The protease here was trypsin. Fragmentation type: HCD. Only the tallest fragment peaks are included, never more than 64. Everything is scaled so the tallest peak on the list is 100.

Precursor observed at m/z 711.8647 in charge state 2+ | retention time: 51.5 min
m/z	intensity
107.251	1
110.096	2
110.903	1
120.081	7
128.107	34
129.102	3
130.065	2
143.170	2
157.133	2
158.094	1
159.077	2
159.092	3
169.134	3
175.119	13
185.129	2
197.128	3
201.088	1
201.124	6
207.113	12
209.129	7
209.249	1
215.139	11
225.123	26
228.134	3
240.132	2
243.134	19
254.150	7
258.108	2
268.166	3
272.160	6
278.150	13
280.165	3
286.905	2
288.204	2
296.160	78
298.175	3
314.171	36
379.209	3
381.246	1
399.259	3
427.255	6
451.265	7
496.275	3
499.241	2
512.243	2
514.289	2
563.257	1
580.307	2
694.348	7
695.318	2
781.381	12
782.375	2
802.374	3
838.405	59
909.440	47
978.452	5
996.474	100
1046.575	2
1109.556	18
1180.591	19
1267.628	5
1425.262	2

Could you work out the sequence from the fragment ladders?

Given a precursor m/z of 711.8647 and a charge of 2+, the neutral mass equals 1421.715 Da.

y series, C-terminal end first, starting from the mass of water plus a proton (19.018):
y1 175.119: +156.101 = R
y2 288.204: +113.085 = L/I
y3 451.265: +163.061 = Y
y4 580.307: +129.042 = E
y5 694.348: +114.041 = N
y6 781.381: +87.033 = S
y7 838.405: +57.024 = G
y8 909.440: +71.035 = A
y9 996.474: +87.034 = S
y10 1109.556: +113.082 = L/I
y11 1180.591: +71.035 = A
y12 1267.628: +87.037 = S
Mass difference, last y ion to MH+: 155.09 = L/I with the terminal +42.01

b series, N-terminal residue first, counted from a proton (1.007):
b2 243.134: +242.127 = maybe E + L/I, or K + N; order not shown
b3 314.171: +71.037 = A
b4 427.255: +113.084 = L/I
b5 514.289: +87.034 = S

Record: peptide [Acetyl]-LSALSAGSNEYLR, matched; mass 1421.715 Da, calculated. Caveat: nothing in these steps tells L from I.

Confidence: near certain, 99%
Peak annotations: [(996.474, "y9"), (296.160, "b3-H2O"), (838.405, "y7"), (909.440, "y8"), (314.171, "b3"), (128.107, "a1"), (225.123, "b2-H2O"), (1180.591, "y11"), (243.134, "b2"), (1109.556, "y10"), (175.119, "y1"), (781.381, "y6"), (215.139, "a2"), (451.265, "y3"), (694.348, "y5"), (254.150, "SAL-H2O internal"), (427.255, "b4"), (272.160, "SAL internal"), (201.124, "LS internal"), (1267.628, "y12"), (978.452, "y9-H2O"), (496.275, "b5-H2O"), (399.259, "a4"), (157.133, "AL-CO internal"), (514.289, "b5"), (288.204, "y2"), (159.077, "SA internal"), (580.307, "y4"), (185.129, "AL internal"), (158.094, "y1-NH3")]